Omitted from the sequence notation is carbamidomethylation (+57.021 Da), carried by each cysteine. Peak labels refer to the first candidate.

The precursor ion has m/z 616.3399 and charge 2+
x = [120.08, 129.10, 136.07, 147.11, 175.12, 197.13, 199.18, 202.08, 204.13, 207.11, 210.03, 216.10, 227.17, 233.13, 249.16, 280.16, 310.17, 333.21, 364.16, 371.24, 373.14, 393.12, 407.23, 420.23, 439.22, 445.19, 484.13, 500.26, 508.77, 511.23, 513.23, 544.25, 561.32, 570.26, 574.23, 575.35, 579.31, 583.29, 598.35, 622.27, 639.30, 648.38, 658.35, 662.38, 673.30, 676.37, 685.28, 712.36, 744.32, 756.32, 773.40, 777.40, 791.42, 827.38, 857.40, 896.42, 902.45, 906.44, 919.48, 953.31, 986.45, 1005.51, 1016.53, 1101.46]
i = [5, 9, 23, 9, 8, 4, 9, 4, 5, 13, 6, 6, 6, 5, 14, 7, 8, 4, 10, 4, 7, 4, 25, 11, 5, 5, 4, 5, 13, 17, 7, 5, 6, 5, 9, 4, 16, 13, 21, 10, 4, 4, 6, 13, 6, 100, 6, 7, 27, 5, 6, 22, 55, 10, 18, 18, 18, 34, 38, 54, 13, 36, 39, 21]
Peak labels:
y1-H2O	129.10
y1	147.11
a2	199.18
b2	227.17
y3	333.21
y7	777.40
y8	906.44
y9	1005.51
Suggested sequence: LLVESEEVVSK - 90%
Modifications: none
Calculated monoisotopic mass: 1230.6707 Da
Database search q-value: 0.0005
Order taken from the database: S5-V8, V9-S10
Another precursor seems to contribute: LTPQESSSLLR, charge 2, m/z 615.84; its peaks: y1 175.12, y5 575.35, y6 662.38, y7 791.42, y8 919.48, y9 1016.53

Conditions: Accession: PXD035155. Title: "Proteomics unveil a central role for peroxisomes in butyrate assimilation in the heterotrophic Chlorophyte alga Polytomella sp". Sample source (organism): Polytomella sp. SAG 198.80. Total cell proteins stacked in 12% SDS-PAGE, in-gel trypsin digestion; nanoLC-MS/MS on Ultimate 3000 RSLCnano with C18 column (80 min gradient) and Q Exactive HF; label-free MS1 quantification. Recorded for this sample: strain: SAG 198.80; material: cells; medium: HAP medium with acetate (1 gC/L); time: exponential growth phase. The proteins had been digested by trypsin. The data come from Q Exactive HF.